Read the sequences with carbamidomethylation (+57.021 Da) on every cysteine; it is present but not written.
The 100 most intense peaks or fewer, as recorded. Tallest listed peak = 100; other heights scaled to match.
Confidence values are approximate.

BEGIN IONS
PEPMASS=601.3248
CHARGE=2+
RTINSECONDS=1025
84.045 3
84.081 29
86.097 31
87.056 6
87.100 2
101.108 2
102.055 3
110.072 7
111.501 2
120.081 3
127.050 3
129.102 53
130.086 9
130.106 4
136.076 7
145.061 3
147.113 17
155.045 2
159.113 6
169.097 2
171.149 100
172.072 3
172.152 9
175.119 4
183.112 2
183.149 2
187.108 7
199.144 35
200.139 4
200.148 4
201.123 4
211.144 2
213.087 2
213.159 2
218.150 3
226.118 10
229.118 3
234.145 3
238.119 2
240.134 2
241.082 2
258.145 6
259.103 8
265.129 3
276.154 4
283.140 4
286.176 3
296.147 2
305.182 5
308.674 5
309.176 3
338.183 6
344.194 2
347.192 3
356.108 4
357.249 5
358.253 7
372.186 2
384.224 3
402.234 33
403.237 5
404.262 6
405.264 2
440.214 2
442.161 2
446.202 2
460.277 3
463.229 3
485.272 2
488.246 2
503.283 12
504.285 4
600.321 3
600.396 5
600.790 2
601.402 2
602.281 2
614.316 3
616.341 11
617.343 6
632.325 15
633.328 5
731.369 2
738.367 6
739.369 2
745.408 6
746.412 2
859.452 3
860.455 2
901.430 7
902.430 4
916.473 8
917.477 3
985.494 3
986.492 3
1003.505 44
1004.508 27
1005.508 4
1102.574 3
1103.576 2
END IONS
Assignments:
- y1 +K, 147.11
- y2 +A, 218.15
- y3 +S, 305.18
- y4 +P, 402.23
- y5 +T, 503.28
- y6 +E, 632.33
- y7 +I, 745.41
- y8 +N, 859.45
- y9 +G, 916.47
- y10 +S, 1003.51
- y11 +V, 1102.57
- b2 +VV, 199.14
- b3 +S, 286.18
- y1-H2O, 129.10
- y1-NH3, 130.09
- y2-H2O, 200.14
- y2-NH3, 201.12
- y4-H2O, 384.22
- y5-H2O, 485.27
- y6-H2O, 614.32
- y10-H2O, 985.49
- b5-NH3, 440.21
- a2, 171.15
- int SG-H2O, 127.05
- int SG, 145.06
- int VS-CO, 159.11
- int VS-H2O, 169.10
- int GN, 172.07
- int VS, 187.11
- int SGN, 259.10
- int SGNI, 372.19
- Imm-E-H2O, 84.05
- Imm-K-NH3, 84.08
- Imm-L/I, 86.10
- Imm-N, 87.06
- Imm-K, 101.11
- Imm-E, 102.06
- Imm-L/I 13C, 87.10
- y1-H2O 13C, 130.11
- a2 13C, 172.15
- b2 13C, 200.15
- y4 13C, 403.24
- y5 13C, 504.29
- y6 13C, 633.33
- y7 13C, 746.41
- y8 13C, 860.46
- y9 13C, 917.48
- y10-H2O 13C, 986.49
- y10 13C, 1004.51
- y10 13C2, 1005.51
- y11 13C, 1103.58
Sequences that fit:
  VVSGNIETPSAK (high)
Modified residues: none
Formula: C51H88N14O19
Share of listed intensity explained: 75%
Bond coverage: 11 of 11
Measured neutral mass: 1200.635 Da
Order not shown by the fragments: none

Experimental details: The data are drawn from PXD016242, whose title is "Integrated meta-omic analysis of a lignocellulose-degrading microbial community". Sample details: organism: SEM1b microbial consortium (Ruminiclostridium thermocellum, Coprothermobacter proteolyticus, Methanothermobacter thermautotrophicus and others); material: cells from culture; medium: spruce cellulose medium; time: 23 h. For digestion, trypsin was used. The spectra come from Q Exactive, and fragmentation was by HCD.